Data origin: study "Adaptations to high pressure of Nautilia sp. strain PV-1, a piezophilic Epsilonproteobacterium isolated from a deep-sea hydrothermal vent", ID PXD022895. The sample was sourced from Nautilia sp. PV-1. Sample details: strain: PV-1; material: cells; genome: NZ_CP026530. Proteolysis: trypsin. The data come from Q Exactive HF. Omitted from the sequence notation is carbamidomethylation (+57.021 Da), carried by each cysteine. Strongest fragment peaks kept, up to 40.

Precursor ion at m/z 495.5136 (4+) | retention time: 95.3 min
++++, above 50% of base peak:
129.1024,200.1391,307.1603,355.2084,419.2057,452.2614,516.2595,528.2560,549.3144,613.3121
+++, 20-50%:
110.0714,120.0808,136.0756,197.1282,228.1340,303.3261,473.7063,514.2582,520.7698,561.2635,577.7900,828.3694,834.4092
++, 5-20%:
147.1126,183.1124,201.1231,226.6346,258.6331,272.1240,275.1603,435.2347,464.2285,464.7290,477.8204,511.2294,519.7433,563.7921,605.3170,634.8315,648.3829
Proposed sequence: NIYYHINHVLVPPPM[+15.9949]R
Estimated confidence: 90%
Elemental formula: C92H139N25O22S
Theoretical neutral mass: 1978.0247 Da
Share of listed intensity explained: 68%
Bond coverage: 6 of 15
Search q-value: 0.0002
Measured neutral mass: 1978.025 Da
Peaks accounted for: 110.07 is immonium H, 136.08 is immonium Y, 197.13 is internal VP, 200.14 is a2, 226.63 is y4-64(2+), 228.13 is b2, 258.63 is y4(2+), 275.16 is y5-64(2+), 307.16 is y5(2+), 355.21 is y3-64, 419.21 is y3, 452.26 is y4-64, 516.26 is y4, 519.74 is b8-17(2+), 528.26 is b8(2+), 549.31 is y5-64, 577.79 is b9(2+), 613.31 is y5, 648.38 is y6-64